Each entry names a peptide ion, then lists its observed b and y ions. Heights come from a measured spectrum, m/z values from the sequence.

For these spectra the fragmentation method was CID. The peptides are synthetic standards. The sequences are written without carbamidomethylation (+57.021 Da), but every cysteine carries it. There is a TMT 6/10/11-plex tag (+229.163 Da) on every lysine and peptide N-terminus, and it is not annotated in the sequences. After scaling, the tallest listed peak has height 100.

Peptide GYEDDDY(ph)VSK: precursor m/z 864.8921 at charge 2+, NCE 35
287.1917	5 [b1]
376.2757	15 [y1]
450.2550	11 [b2]
463.3078	20 [y2]
562.3762	10 [y3]
579.2976	29 [b3]
694.3245	100 [b4]
805.4058	71 [y4]
809.3515	78 [b5]
920.4328	62 [y5]
924.3784	95 [b6]
1035.4597	76 [y6]
1150.4867	28 [y7]
1167.4081	11 [b7]
1266.4764	19 [b8]
1279.5293	4 [y8]
1353.5085	4 [b9]
1442.5925	6 [y9]

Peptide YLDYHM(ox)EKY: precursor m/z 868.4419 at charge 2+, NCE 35
393.2336	12 [b1]
506.3176	12 [b2]
539.3391	19 [y2]
558.2733	23 [y6²⁺]
599.2760	1 [b7²⁺]
615.7867	7 [y7²⁺]
621.3445	100 [b3]
668.3817	11 [y3]
672.3288	4 [y8²⁺]
777.9050	21 [b8²⁺]
784.4079	12 [b4]
815.4171	9 [y4]
921.4668	11 [b5]
952.4760	11 [y5]
1068.5022	4 [b6]
1115.5393	50 [y6]
1197.5448	9 [b7]
1230.5663	9 [y7]
1343.6503	6 [y8]

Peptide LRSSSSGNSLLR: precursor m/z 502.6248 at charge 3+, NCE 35
175.1190	26 [y1]
201.1472	1 [y3²⁺]
250.1813	15 [b2²⁺]
288.2030	6 [y2]
293.6974	7 [b3²⁺]
301.6847	1 [y5²⁺]
337.2133	4 [b4²⁺]
343.2543	6 [b1]
373.7114	1 [y7²⁺]
380.7294	8 [b5²⁺]
401.2871	14 [y3]
417.2274	2 [y8²⁺]
424.2454	8 [b6²⁺]
452.7561	7 [b7²⁺]
460.7434	14 [y9²⁺]
488.3191	41 [y4]
509.7776	12 [b8²⁺]
553.2936	100 [b9²⁺]
582.3100	3 [y11²⁺]
586.3874	21 [b3]
602.3621	18 [y5]
609.8356	68 [b10²⁺]
659.3835	22 [y6]
666.3777	43 [b11²⁺]
673.4194	2 [b4]
746.4155	14 [y7]
833.4476	7 [y8]
847.4835	1 [b6]
904.5049	1 [b7]
920.4796	4 [y9]
1007.5116	5 [y10]
1105.5800	4 [b9]
1218.6639	4 [b10]

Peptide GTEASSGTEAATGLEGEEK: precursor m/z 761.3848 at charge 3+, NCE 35
287.1917	3 [b1]
346.1948	1 [y4²⁺]
376.2757	31 [y1]
388.2393	3 [b2]
410.7161	3 [y5²⁺]
495.7689	5 [y7²⁺]
505.3183	45 [y2]
517.2819	9 [b3]
546.2927	9 [y8²⁺]
581.8113	6 [y9²⁺]
588.3190	12 [b4]
617.3298	3 [y10²⁺]
634.3609	23 [y3]
675.3511	34 [b5]
681.8511	6 [y11²⁺]
691.3824	100 [y4]
804.4017	3 [y14²⁺]
819.4046	6 [b7]
820.4250	48 [y5]
883.4363	4 [y16²⁺]
920.4523	5 [b8]
933.5090	10 [y6]
947.9576	3 [y17²⁺]
990.5305	19 [y7]
1049.4949	17 [b9]
1091.5781	5 [y8]
1120.5320	14 [b10]
1162.6154	6 [y9]
1191.5691	22 [b11]
1233.6525	1 [y10]
1292.6167	13 [b12]
1349.6382	4 [b13]
1362.6949	1 [y11]
1462.7223	4 [b14]
1463.7427	4 [y12]

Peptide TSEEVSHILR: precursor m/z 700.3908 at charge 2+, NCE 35
288.2030	10 [y2]
313.1927	8 [y5²⁺]
331.2179	65 [b1]
362.7269	4 [y6²⁺]
401.2871	10 [y3]
418.2499	16 [b2]
427.2481	6 [y7²⁺]
491.7694	18 [y8²⁺]
500.2509	88 [b7²⁺]
535.2855	16 [y9²⁺]
538.3460	39 [y4]
547.2925	63 [b3]
556.7929	67 [b8²⁺]
613.3349	82 [b9²⁺]
625.3780	25 [y5]
676.3351	88 [b4]
724.4464	98 [y6]
775.4035	63 [b5]
853.4890	61 [y7]
862.4355	92 [b6]
982.5316	16 [y8]
999.4944	55 [b7]
1069.5636	80 [y9]
1112.5785	55 [b8]
1225.6626	100 [b9]

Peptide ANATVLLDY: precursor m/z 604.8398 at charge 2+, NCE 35
182.0812	8 [y1]
297.1081	47 [y2]
410.1922	21 [y3]
486.2874	5 [b3]
523.2762	68 [y4]
587.3350	32 [b4]
622.3447	5 [y5]
686.4034	100 [b5]
799.4875	76 [b6]
912.5716	87 [b7]
1027.5985	39 [b8]

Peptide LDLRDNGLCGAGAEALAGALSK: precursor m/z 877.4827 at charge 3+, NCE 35
343.2543	4 [b1]
376.2757	13 [y1]
421.7503	8 [b5²⁺]
458.2812	40 [b2]
463.3078	31 [y2]
478.7718	1 [b6²⁺]
563.8245	3 [b8²⁺]
571.3653	2 [b3]
576.3918	28 [y3]
643.8398	4 [b9²⁺]
644.3771	2 [y12²⁺]
647.4290	21 [y4]
672.8879	9 [y13²⁺]
704.4504	81 [y5]
707.8691	17 [b11²⁺]
727.4664	6 [b4]
736.3799	14 [b12²⁺]
771.8984	33 [b13²⁺]
775.4875	65 [y6]
836.4197	91 [b14²⁺]
837.9559	2 [y16²⁺]
842.4933	11 [b5]
888.5716	22 [y7]
928.4803	83 [b16²⁺]
956.5363	3 [b6]
959.6087	24 [y8]
963.9989	70 [b17²⁺]
992.5096	35 [b18²⁺]
1013.5577	5 [b7]
1028.0282	44 [b19²⁺]
1030.5414	2 [y19²⁺]
1084.5702	22 [b20²⁺]
1087.0835	100 [y20²⁺]
1088.6512	13 [y9]
1126.6418	7 [b8]
1128.0862	13 [b21²⁺]
1144.5969	5 [y21²⁺]
1159.6884	3 [y10]
1216.7098	7 [y11]
1286.6725	3 [b9]
1287.7469	2 [y12]
1343.6938	2 [b10]
1344.7684	4 [y13]
1414.7310	3 [b11]
1471.7524	2 [b12]
1504.7991	1 [y14]
1542.7896	2 [b13]
1671.8322	2 [b14]
1742.8693	2 [b15]
1788.9475	4 [y17]

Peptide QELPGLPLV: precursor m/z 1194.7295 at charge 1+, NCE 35
358.2288	2 [b1]
487.2714	16 [b2]
595.3813	4 [y6]
600.3555	43 [b3]
697.4082	2 [b4]
708.4655	3 [y7]
754.4297	18 [b5]
837.5081	1 [y8]
867.5137	100 [b6]
964.5665	3 [b7]
1077.6505	31 [b8]

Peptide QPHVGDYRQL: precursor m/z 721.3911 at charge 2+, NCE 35
358.2288	26 [b1]
432.2323	2 [b6²⁺]
513.7639	1 [b7²⁺]
542.7803	4 [y9²⁺]
579.3250	100 [y4]
591.8145	10 [b8²⁺]
592.3405	10 [b3]
655.8438	9 [b9²⁺]
691.4089	10 [b4]
694.3519	1 [y5]
748.4304	1 [b5]
751.3734	6 [y6]
850.4418	4 [y7]
863.4573	83 [b6]
987.5007	2 [y8]
1026.5206	1 [b7]
1084.5535	45 [y9]

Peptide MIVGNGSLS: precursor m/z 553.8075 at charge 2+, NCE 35
219.1339	23 [y2]
363.1874	8 [y4]
474.2948	38 [b2]
477.2303	15 [y5]
534.2518	77 [y6]
573.3632	85 [b3]
630.3846	15 [b4]
633.3203	31 [y7]
744.4276	23 [b5]
801.4490	23 [b6]
888.4811	100 [b7]

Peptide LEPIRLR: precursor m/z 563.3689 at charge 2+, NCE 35
175.1190	10 [y1]
288.2030	9 [y2]
327.7241	4 [y5²⁺]
343.2543	24 [b1]
392.2454	2 [y6²⁺]
419.7710	22 [b5²⁺]
444.3041	14 [y3]
472.2969	100 [b2]
476.3131	15 [b6²⁺]
557.3882	11 [y4]
569.3496	3 [b3]
654.4410	76 [y5]
682.4337	12 [b4]
783.4835	19 [y6]
838.5348	11 [b5]
951.6189	19 [b6]

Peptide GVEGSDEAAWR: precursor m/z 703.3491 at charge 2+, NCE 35
287.1917	6 [b1]
361.1983	3 [y2]
386.2601	11 [b2]
432.2354	3 [y3]
503.2725	40 [y4]
515.3027	26 [b3]
572.3242	5 [b4]
632.3151	90 [y5]
659.3562	8 [b5]
747.3420	3 [y6]
774.3831	100 [b6]
834.3741	3 [y7]
891.3955	32 [y8]
903.4257	37 [b7]
974.4628	21 [b8]
1020.4381	15 [y9]
1045.4999	44 [b9]
1119.5065	5 [y10]
1231.5792	14 [b10]

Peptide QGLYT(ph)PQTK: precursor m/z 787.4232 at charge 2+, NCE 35
358.2288	4 [b1]
376.2757	6 [y1]
415.2502	3 [b2]
477.3234	4 [y2]
528.3343	6 [b3]
691.3976	8 [b4]
702.4348	100 [y4]
872.4117	3 [b5]
1046.5121	2 [y6]
1097.5229	1 [b7]
1216.6177	3 [y8]